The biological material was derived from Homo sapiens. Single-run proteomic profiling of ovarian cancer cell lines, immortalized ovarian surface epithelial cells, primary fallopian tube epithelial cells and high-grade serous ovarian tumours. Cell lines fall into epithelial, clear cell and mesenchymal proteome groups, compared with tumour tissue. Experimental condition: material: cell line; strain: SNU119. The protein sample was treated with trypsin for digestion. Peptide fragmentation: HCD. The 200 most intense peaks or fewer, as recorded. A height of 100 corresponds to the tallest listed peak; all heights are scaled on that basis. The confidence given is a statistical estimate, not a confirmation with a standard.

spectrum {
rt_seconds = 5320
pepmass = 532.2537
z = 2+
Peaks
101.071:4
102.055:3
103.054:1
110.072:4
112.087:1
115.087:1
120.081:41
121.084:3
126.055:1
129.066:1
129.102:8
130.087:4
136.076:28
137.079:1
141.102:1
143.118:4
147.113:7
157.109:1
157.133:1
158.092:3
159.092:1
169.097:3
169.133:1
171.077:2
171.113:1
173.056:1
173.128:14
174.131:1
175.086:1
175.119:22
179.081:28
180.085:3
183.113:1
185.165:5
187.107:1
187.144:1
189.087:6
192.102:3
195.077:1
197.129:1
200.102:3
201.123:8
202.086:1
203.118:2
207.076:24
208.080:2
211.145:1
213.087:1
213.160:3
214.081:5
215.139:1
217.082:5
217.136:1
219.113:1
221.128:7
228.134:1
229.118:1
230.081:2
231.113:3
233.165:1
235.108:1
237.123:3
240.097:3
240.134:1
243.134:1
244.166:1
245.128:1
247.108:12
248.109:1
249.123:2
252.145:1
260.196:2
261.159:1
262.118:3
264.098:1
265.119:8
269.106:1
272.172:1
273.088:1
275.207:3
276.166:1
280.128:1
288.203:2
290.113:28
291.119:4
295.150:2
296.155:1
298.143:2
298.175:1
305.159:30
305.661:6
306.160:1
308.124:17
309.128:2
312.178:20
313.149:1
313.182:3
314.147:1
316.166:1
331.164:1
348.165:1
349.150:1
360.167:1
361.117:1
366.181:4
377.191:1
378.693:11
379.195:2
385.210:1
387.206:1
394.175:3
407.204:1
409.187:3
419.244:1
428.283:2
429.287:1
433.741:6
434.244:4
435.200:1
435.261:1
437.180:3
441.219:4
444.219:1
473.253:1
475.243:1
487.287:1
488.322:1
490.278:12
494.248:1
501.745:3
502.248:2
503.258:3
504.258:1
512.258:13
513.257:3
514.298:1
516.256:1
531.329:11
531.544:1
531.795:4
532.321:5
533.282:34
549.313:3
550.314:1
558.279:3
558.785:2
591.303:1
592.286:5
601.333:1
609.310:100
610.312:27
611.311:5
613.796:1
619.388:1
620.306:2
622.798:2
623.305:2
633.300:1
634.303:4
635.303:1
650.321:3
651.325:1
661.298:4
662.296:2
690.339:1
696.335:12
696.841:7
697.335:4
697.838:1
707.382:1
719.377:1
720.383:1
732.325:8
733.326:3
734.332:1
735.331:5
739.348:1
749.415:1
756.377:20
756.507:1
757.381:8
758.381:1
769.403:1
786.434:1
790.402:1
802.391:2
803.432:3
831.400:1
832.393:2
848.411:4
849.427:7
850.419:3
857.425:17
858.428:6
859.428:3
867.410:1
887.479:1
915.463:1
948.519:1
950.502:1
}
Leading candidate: [Carbamyl]-YTFPAEHR
Conf.: firm
Mods: carbamylation on the N-terminus
Precursor error: +4.3 ppm
Protein match: Guanine deaminase (GDA, Q9Y2T3)
Position in protein: 106-113
Species: Homo sapiens
Neutral mass: 1062.493 Da
Order not shown by the fragments: none
Peak labels: 102.06 imm. E, 110.07 imm. H, 112.09 imm. R-NH3, 120.08 imm. F, 121.08 imm. F 13C, 136.08 imm. Y, 137.08 imm. Y 13C, 141.10 PA-CO internal, 157.11 y1-H2O, 158.09 y1-NH3, 169.10 PA internal, 175.12 y1, 179.08 a1, 180.09 a1 13C, 207.08 b1, 208.08 b1 13C, 221.13 TF-CO internal, 231.11 TF-H2O internal, 245.13 FP internal, 249.12 TF internal, 280.13 a2, 290.11 b2-H2O, 291.12 b2-H2O 13C, 295.15 y2-NH3, 296.16 y2-NH3 13C, 305.16 y5²⁺, 305.66 y5²⁺ 13C, 306.16 y5²⁺ 13C2, 308.12 b2, 309.13 b2 13C, 312.18 y2, 313.18 y2 13C, 316.17 FPA internal, 378.69 y6²⁺, 379.20 y6²⁺ 13C, 435.20 PAEH internal, 437.18 b3-H2O, 441.22 y3, 494.25 y4-H2O, 512.26 y4, 513.26 y4 13C, 591.30 y5-H2O, 592.29 y5-NH3, 609.31 y5, 610.31 y5 13C, 611.31 y5 13C2, 739.35 y6-NH3, 756.38 y6, 757.38 y6 13C, 758.38 y6 13C2, 857.43 y7, 858.43 y7 13C, 859.43 y7 13C2